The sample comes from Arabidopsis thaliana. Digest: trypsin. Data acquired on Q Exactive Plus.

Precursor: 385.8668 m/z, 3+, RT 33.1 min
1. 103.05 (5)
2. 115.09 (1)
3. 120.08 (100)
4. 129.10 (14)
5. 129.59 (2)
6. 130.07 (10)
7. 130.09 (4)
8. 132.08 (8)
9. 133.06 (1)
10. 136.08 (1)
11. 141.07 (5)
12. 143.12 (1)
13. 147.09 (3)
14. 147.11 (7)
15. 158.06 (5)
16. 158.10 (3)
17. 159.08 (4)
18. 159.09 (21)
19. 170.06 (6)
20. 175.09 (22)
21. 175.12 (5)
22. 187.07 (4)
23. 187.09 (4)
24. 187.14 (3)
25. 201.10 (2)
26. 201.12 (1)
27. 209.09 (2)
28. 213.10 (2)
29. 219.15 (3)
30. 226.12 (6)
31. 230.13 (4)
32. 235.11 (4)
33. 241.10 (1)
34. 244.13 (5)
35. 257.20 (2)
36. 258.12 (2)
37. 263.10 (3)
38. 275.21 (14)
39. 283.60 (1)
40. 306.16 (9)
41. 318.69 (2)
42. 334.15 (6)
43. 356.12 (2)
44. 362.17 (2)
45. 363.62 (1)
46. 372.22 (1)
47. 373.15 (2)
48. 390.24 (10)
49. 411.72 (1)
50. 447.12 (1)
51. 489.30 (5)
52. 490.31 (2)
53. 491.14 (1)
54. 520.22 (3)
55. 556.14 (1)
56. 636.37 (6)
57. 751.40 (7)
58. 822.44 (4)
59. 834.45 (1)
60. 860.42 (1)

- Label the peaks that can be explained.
  120.08 is immonium F | 129.10 is y1-18 | 129.59 is y2-17^2+ | 130.09 is y1-17 | 147.11 is y1 | 159.08 is internal AD-28 | 159.09 is immonium W | 187.07 is internal AD | 235.11 is internal DF-28 | 244.13 is internal DK | 257.20 is y2-18 | 263.10 is internal DF | 275.21 is y2 | 306.16 is a2 | 318.69 is y5^2+ | 334.15 is b2 | 372.22 is y3-18 | 373.15 is internal WAD | 390.24 is y3 | 411.72 is y7^2+ | 489.30 is y4 | 520.22 is b4 | 636.37 is y5 | 751.40 is y6 | 822.44 is y7

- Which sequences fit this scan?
  #1 FWADFVDKK [high]

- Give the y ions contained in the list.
  y1, y2, y3, y4, y5, y6 and y7.